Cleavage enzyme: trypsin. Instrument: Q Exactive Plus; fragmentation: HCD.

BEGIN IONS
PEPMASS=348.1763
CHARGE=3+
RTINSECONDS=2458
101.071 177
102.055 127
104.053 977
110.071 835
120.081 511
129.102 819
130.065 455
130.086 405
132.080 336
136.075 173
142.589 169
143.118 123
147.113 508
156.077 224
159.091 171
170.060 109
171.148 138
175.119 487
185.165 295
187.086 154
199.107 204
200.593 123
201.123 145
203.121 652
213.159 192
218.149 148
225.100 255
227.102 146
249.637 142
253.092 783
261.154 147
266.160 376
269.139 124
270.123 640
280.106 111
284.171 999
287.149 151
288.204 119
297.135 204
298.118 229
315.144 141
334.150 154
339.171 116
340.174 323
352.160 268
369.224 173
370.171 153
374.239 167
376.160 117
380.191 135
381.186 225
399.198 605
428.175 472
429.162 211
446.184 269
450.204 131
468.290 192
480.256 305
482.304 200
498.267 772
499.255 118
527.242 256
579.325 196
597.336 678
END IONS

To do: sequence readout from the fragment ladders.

A neutral mass of 1041.507 Da follows from the precursor at m/z 348.1763 with charge 3+.

The y ions, taken from the C-terminus, build up from water plus a proton (19.018):
y1 147.113: +128.095 = K
y2 284.171: +137.058 = H
y3 399.198: +115.027 = D
y4 498.267: +99.069 = V
y5 597.336: +99.069 = V
Gap from the last y ion to MH+: 445.18 = a gap (residues unknown)

The b ions, taken from the N-terminus, build up from a proton (1.007):
b2 315.144: +314.137 = maybe Q + W; order not shown
b3 446.184: +131.040 = M

That gives [314.137 Da]MVVDHK; these steps do not settle the rest.

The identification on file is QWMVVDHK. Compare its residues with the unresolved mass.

QW accounts for the 314.137 gap (calc. 314.138).
Total: 1041.507 Da calculated, 1041.507 Da from the precursor.

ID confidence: 0.99
Fragment ions: 284.171 [y2], 104.053 [imm. M], 110.071 [imm. H], 129.102 [y1-H2O], 253.092 [DH internal], 498.267 [y4], 597.336 [y5], 399.198 [y3], 147.113 [y1], 428.175 [b3-H2O], 130.086 [y1-NH3], 266.160 [y2-H2O], 480.256 [y4-H2O], 446.184 [b3], 352.160 [VDH internal], 527.242 [b4-H2O], 225.100 [DH-CO internal], 298.118 [b2-NH3], 381.186 [y3-H2O], 429.162 [b3-NH3], 297.135 [b2-H2O], 579.325 [y5-H2O], 101.071 [a1], 159.091 [imm. W], 142.589 [y2++], 287.149 [a2], 249.637 [y4++], 315.144 [b2]